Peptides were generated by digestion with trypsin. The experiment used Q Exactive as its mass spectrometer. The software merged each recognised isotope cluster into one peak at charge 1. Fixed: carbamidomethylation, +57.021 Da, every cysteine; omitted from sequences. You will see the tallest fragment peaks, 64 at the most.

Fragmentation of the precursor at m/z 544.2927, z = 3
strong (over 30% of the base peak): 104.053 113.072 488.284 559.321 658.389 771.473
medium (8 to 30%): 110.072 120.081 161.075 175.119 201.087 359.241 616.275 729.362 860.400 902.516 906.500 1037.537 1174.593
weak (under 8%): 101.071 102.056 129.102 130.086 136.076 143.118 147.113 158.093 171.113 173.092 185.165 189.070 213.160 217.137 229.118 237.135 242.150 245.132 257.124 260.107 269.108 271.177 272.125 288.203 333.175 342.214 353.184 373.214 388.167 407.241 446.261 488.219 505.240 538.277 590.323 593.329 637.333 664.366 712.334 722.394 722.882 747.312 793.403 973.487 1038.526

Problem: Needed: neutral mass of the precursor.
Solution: Result 1629.856 Da; calc: (m/z − 1.00728) × 3.

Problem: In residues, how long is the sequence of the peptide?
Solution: 14 residues in total.

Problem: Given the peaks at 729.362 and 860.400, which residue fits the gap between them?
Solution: Here the gap is 131.038, a match for methionine (M) with its residue mass of 131.040.

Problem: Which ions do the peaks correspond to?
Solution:
m/z 101.071: Q immonium
m/z 102.056: E immonium
m/z 104.053: M immonium
m/z 143.118: int(VA-CO)
m/z 158.093: y(1)-NH3
m/z 171.113: int(VA)
m/z 173.092: int(AE-CO)
m/z 175.119: y(1)
m/z 185.165: int(LV-CO)
m/z 201.087: int(AE)
m/z 213.160: int(LV)
m/z 217.137: int(LM-CO)
m/z 229.118: b(2)
m/z 242.150: int(QL)
m/z 245.132: int(LM)
m/z 257.124: int(QQ)
m/z 260.107: int(MQ)
m/z 271.177: y(2)-NH3
m/z 272.125: int(AEA)
m/z 288.203: y(2)
m/z 342.214: y(3)-NH3
m/z 359.241: y(3)
m/z 388.167: int(MQQ)
m/z 488.219: b(4)
m/z 488.284: y(4)
m/z 559.321: y(5)
m/z 616.275: b(5)
m/z 658.389: y(6)
m/z 712.334: b(6)-NH3
m/z 729.362: b(6)
m/z 771.473: y(7)
m/z 860.400: b(7)
m/z 902.516: y(8)
m/z 973.487: b(8)

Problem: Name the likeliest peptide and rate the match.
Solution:
* LDMQQLMLVAEALR [0.99]

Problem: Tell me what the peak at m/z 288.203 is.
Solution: The peak at m/z 288.203 belongs to y(2), i.e. the last 2 residues (LR), charge 1+.